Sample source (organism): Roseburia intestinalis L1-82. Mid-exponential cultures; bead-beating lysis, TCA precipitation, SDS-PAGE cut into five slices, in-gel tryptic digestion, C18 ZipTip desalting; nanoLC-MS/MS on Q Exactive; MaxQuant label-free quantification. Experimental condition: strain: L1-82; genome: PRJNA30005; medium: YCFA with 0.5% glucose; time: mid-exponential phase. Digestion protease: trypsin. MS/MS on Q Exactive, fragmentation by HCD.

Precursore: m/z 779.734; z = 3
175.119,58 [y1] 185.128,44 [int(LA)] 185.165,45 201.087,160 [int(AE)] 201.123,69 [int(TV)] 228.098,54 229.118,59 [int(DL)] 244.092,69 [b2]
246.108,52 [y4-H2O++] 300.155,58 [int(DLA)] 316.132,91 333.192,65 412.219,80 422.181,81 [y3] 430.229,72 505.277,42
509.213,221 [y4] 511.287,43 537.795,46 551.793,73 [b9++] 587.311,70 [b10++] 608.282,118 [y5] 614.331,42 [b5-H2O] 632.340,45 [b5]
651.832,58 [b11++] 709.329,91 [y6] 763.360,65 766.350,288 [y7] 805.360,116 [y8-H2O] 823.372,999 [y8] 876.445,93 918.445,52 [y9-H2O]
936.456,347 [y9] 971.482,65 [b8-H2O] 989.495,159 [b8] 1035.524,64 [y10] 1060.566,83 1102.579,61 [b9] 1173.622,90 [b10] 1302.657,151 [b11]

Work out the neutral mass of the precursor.
2336.180 Da, i.e. (m/z − 1.00728) × 3.

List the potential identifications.
ENFKLLEDLAEVLGGTVSC[+57.0215]SR (99%)

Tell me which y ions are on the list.
y1, y3, y4, y5, y6, y7, y8, y9 and y10.

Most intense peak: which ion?
The peak at m/z 823.372 belongs to y8, i.e. the last 8 residues (GGTVSCSR), charge 1+.